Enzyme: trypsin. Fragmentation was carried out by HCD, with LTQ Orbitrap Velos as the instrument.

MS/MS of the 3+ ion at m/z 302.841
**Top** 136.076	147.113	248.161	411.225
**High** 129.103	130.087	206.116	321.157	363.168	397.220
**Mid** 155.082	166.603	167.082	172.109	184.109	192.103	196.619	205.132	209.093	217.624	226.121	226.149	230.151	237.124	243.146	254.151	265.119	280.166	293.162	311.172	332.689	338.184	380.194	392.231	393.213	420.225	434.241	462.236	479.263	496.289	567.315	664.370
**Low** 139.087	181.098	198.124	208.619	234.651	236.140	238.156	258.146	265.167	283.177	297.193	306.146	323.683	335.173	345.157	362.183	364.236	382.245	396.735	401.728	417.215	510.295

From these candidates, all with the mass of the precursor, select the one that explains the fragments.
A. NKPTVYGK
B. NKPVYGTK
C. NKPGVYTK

C
Series b and y, matched ions: 6 for A, 7 for B and 12 for C.

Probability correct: 99%
Assigned peaks:
411.23,y3
136.08,immonium Y
248.16,y2
147.11,y1
129.10,y1-H2O
397.22,b4
130.09,y1-NH3
206.12,y3 2+
237.12,internal-YT-CO
380.19,b4-NH3
664.37,y6
230.15,y2-H2O
393.21,y3-H2O
226.12,b2-NH3
567.32,y5
265.12,internal-YT
332.69,y6 2+
243.15,b2
254.15,internal-PGV
155.08,internal-PG
479.26,b5-NH3
496.29,b5
396.74,y7 2+
510.30,y4
382.25,internal-KPGV
323.68,y6-H2O 2+
283.18,internal-KPG
417.22,internal-PGVY